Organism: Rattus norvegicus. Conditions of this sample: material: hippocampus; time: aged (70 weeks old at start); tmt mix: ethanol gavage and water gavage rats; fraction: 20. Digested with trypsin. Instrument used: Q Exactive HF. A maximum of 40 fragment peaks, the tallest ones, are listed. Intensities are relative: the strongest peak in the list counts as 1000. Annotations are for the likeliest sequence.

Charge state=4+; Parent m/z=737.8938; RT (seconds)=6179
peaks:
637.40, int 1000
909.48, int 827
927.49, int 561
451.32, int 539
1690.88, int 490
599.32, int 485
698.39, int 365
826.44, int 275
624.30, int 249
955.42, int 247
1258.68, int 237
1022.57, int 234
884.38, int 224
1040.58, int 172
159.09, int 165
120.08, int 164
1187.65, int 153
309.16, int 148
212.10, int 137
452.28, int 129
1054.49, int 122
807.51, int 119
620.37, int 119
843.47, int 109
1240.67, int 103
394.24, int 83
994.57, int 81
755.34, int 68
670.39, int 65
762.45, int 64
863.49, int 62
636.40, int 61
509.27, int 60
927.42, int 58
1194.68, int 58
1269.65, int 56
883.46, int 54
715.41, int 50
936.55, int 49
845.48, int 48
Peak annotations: 451.32 = y(1) +K[+304.2071], 637.40 = y(2) +W, 807.51 = y(4) +AV, 936.55 = y(5) +E, 1269.65 = y(8) +SDM, 1690.88 = y(12), 452.28 = b(1) +[+304.2071]-F, 599.32 = b(2) +M[+15.9949], 698.39 = b(3) +V, 826.44 = b(4) +Q, 927.49 = b(5) +T, 1040.58 = b(6) +I, 1187.65 = b(7) +F, 1258.68 = b(8) +A, 620.37 = y(2)-NH3, 762.45 = b(4)-CH4SO, 863.49 = b(5)-CH4SO, 909.48 = b(5)-H2O, 1022.57 = b(6)-H2O, 1194.68 = b(8)-CH4SO, 1240.67 = b(8)-H2O, 670.39 = a(3), 212.10 = int PN, 309.16 = int PPN, 509.27 = int PPNIS, 624.30 = int PPNISD, 120.08 = imm(F), 159.09 = imm(W)
Best match: [+304.2071]-FM[+15.9949]VQTIFAPPNISDMEAVWK[+304.2071]
Assignment confidence: almost certain
Calculated monoisotopic mass: 2947.5473 Da
Organism: Rattus norvegicus